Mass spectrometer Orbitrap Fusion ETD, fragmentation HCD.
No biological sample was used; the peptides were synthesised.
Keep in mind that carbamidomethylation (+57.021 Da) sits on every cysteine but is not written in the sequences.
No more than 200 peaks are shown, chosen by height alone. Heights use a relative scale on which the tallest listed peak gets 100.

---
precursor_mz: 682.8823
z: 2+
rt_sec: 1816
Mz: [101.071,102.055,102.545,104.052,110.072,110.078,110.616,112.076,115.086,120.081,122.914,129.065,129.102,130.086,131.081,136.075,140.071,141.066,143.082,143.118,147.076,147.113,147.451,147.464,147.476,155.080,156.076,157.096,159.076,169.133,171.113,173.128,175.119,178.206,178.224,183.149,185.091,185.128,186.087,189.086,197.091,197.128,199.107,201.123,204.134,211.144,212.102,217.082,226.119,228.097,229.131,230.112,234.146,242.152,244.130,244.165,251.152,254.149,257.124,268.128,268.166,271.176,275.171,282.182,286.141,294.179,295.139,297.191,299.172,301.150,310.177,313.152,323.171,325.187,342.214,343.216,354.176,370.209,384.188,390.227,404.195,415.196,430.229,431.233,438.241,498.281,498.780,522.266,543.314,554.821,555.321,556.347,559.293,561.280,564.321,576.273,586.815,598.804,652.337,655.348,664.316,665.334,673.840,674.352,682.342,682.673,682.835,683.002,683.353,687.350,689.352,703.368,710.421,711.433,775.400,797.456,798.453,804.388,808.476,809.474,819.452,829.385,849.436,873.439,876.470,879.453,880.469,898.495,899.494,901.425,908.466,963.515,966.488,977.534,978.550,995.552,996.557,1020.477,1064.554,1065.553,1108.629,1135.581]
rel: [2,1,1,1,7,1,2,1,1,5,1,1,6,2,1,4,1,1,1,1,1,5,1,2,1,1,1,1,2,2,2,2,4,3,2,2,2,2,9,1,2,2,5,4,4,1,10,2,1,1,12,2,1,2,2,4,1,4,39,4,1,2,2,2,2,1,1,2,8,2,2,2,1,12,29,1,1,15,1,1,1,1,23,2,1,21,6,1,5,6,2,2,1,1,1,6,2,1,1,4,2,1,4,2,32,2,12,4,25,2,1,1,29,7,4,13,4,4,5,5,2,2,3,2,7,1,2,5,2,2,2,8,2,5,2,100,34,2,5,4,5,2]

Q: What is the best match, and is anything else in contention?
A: AGGALPTSPGPALGAK (98%)

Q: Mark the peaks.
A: 147.113 (y1), 275.171 (y3), 556.347 (y6), 710.421 (y8), 797.456 (y9), 898.495 (y10), 995.552 (y11), 498.281 (y11++), 1108.629 (y12), 554.821 (y12++), 129.065 (b2), 186.087 (b3), 257.124 (b4), 370.209 (b5), 655.348 (b8), 129.102 (y1-H2O), 130.086 (y1-NH3), 201.123 (y2-NH3), 390.227 (y9-H2O++), 101.071 (a2), 229.131 (a4), 342.214 (a5), 143.118 (internal LG-CO), 155.080 (internal PG), 157.096 (internal SP-CO), 171.113 (internal LG), 183.149 (internal LP-CO), 185.091 (internal SP), 185.128 (internal AL), 189.086 (internal TS), 199.107 (internal PT), 211.144 (internal LP), 226.119 (internal GPA), 242.152 (internal GAL), 268.128 (internal PTS-H2O), 282.182 (internal ALP), 286.141 (internal PTS), 299.172 (internal GGAL), 323.171 (internal PGPA), 343.216 (a5 isotope), 498.780 (y11++ isotope), 555.321 (y12++ isotope), 711.433 (y8 isotope), 798.453 (y9 isotope), 899.494 (y10 isotope), 996.557 (y11 isotope)

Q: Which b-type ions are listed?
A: b2, b3, b4, b5 and b8.

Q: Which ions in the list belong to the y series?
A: y1, y3, y6, y8, y9, y10, y11 and y12.